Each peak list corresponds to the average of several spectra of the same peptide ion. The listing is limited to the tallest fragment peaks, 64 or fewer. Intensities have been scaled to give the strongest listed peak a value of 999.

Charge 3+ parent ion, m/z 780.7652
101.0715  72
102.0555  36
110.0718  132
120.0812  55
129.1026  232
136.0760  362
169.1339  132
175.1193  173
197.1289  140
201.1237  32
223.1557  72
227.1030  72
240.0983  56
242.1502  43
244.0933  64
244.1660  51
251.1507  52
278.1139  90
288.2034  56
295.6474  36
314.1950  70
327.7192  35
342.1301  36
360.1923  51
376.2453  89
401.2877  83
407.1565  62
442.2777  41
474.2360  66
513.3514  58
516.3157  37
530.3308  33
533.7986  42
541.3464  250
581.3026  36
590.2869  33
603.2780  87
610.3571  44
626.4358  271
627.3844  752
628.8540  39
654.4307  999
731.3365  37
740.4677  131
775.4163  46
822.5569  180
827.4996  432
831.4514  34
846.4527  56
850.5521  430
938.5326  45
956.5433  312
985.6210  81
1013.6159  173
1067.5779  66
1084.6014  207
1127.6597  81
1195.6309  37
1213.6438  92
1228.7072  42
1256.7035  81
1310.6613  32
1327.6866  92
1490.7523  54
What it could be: {"KVS[+27.9949]VVIPVYNEQESLPELIR": "confident, 98%"}
Modified residues: formylation on S3
Formula: C106H174N26O33
Theoretical neutral mass: 2339.2737 Da
From protein: Undecaprenyl-phosphate 4-deoxy-4-formamido-L-arabinose transferase (arnC, P77757)
Peak assignments:
ion	m/z
Imm-Q	101.0715
Imm-E	102.0555
Imm-Y	136.0760
internal-PV-CO	169.1339
y1	175.1193
internal-PV	197.1289
internal-SL	201.1237
internal-PE	227.1030
internal-NE	244.0933
internal-YN	278.1139
y2	288.2034
y5++	314.1950
internal-PVY	360.1923
y3	401.2877
internal-YNE	407.1565
internal-PVYN	474.2360
y4	530.3308
y9-H2O++	533.7986
internal-PVYNE	603.2780
y5-NH3	610.3571
y5	627.3844
b11++	628.8540
internal-PVYNEQ	731.3365
y6	740.4677
y7	827.4996
y8-H2O	938.5326
y8	956.5433
a9	985.6210
b9	1013.6159
y9-NH3	1067.5779
y9	1084.6014
b10	1127.6597
y10-H2O	1195.6309
y10	1213.6438
a11	1228.7072
b11	1256.7035
y11-NH3	1310.6613
y11	1327.6866
y12	1490.7523

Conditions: Species sampled: Escherichia coli. The peptide ions were fragmented by HCD.